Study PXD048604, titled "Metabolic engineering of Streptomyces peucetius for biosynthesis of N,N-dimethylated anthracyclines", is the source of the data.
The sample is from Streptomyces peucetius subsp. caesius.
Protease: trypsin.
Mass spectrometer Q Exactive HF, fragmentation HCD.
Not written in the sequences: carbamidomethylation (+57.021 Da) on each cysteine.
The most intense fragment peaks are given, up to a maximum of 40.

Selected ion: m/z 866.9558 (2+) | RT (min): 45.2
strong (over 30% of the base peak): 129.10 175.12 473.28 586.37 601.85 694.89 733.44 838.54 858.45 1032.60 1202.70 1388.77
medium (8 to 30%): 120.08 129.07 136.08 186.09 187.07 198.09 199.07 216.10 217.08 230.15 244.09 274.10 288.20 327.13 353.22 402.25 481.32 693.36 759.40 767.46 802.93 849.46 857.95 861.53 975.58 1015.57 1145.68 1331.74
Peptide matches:
1. GASEGEGLGNKFLANIR: confident
Modified residues: none
Matched intensity: 81%
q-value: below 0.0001
Protein: Ribosome-binding ATPase YchF (ychF, A0ABY6IBD2)
Organism: Streptomyces peucetius
Order not shown by the fragments: G1-A2
Annotation: immonium F (120.08), b2 (129.07), y1 (175.12), int(AN) (186.09), int(EG) (187.07), b3-H2O (198.09), int(SE-H2O) (199.07), b3 (216.10), int(SE) (217.08), int(GEG) (244.09), int(SEG) (274.10), y2 (288.20), b4-H2O (327.13), y3 (402.25), y4 (473.28), y5 (586.37), y11^2 (601.85), y13^2 (694.89), y6 (733.44), y14^2 (759.40), y15^2 (802.93), precursor-H2O^2 (857.95), precursor-NH3^2 (858.45), y7 (861.53), y8 (975.58), y9-NH3 (1015.57), y9 (1032.60), y10 (1145.68), y11 (1202.70), y12 (1331.74), y13 (1388.77)